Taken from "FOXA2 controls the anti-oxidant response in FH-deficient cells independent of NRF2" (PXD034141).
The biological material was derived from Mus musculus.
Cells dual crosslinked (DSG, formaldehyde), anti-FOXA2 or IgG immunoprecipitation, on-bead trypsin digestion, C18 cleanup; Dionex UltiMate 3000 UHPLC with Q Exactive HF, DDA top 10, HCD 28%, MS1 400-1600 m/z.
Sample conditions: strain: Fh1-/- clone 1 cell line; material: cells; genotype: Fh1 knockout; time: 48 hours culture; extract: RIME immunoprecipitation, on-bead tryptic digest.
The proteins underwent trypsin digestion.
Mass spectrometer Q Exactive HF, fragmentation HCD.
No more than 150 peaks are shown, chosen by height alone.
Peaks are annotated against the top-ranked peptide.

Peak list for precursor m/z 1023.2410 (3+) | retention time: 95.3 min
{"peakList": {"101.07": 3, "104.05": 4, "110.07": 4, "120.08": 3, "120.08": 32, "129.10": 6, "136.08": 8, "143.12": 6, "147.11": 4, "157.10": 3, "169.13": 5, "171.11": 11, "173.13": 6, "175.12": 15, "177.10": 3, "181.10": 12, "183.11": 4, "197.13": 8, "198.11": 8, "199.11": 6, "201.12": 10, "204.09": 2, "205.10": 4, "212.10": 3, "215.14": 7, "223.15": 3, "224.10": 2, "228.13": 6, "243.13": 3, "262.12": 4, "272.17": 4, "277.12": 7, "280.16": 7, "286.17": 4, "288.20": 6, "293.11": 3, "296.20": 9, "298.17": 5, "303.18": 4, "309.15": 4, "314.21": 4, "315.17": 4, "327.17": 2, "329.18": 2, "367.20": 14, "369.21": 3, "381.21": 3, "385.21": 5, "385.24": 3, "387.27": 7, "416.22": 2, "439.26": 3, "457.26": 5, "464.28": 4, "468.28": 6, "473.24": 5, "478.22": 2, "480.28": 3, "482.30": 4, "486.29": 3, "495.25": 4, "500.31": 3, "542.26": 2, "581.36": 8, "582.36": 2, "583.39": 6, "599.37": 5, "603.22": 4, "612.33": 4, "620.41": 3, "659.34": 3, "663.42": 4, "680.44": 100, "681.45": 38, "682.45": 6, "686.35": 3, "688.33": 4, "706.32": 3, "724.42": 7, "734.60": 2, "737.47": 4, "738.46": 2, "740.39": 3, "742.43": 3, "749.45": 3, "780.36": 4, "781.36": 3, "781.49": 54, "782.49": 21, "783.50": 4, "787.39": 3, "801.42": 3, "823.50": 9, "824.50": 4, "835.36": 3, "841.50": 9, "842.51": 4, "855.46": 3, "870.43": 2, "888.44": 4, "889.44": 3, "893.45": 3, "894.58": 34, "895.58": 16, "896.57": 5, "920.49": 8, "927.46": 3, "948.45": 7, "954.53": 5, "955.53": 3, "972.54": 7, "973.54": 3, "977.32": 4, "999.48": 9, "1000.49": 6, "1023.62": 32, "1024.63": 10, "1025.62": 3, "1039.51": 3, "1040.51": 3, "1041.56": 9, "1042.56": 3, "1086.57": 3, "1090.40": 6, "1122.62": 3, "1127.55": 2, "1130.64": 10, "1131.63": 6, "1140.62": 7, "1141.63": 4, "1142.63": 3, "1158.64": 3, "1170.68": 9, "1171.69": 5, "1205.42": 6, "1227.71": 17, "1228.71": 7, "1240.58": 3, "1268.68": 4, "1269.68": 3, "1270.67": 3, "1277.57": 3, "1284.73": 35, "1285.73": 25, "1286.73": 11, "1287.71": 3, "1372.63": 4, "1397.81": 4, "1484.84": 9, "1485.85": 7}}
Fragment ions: y6 680.44; y7 781.49; y6 isotope 681.45; y12 1284.73; y8 894.58; immonium F 120.08; y12 isotope 1285.73; y7 isotope 782.49; y11 1227.71; y8 isotope 895.58; y1 175.12; int. PT-H2O 181.10; int. LG 171.11; y12 2nd isotope 1286.73; b2 201.12; b7-H2O 823.50; b7 841.50; b3-H2O 296.20; b9-H2O 1041.56; y14 1484.84; y10 1170.68; b6-H2O 581.36; int. PV 197.13; y3 387.27; int. PTV-H2O 280.16; y11 isotope 1228.71; int. TL 215.14; int. FE 277.12; b10-H2O 1140.62; y14 isotope 1485.85; b8 972.54; y2 288.20; a2 173.13; int. PT 199.11; int. LG-CO 143.12; y6 2nd isotope 682.45; b5-H2O 468.28; int. VQ 228.13; y5 583.39; b8-H2O 954.53; b6 599.37; int. PTV 298.17; int. PV-CO 169.13; int. TLK(glut) 457.26; y10 isotope 1171.69; int. PTVS 385.21; int. QPT-H2O 309.15; b10-H2O isotope 1141.63; int. GF 205.10; b3 314.21; int. SVQ 315.17; b2-H2O 183.11; y7 2nd isotope 783.50; immonium M 104.05; int. GGF 262.12; int. TLA 286.17; b7-H2O isotope 824.50; b11-H2O 1268.68; y6-NH3 663.42; y13 1397.81; b10 1158.64; b8 isotope 973.54; int. GF-CO 177.10; b9-H2O isotope 1042.56; b4 385.24; b11-H2O isotope 1269.68; b8-H2O isotope 955.53; int. EI 243.13; b10-H2O 2nd isotope 1142.63; int. TLK(glut)-H2O 439.26; immonium Q 101.07; b5 486.29; b6-H2O isotope 582.36; int. QPT 327.17
Candidate: VTLATLK(glut)MSVQPTVSLGGFEITPPVVLR
Confidence in the match: probable, 90%
Competing matches: none in contention
Modifications: glutarylation on K7; Molecular formula: C140H235N33O41S; Mass error: -0.9 ppm; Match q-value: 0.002; Protein match: Nucleophosmin (Npm1, Q61937); Position in protein: 74-101; Measured neutral mass: 3066.701 Da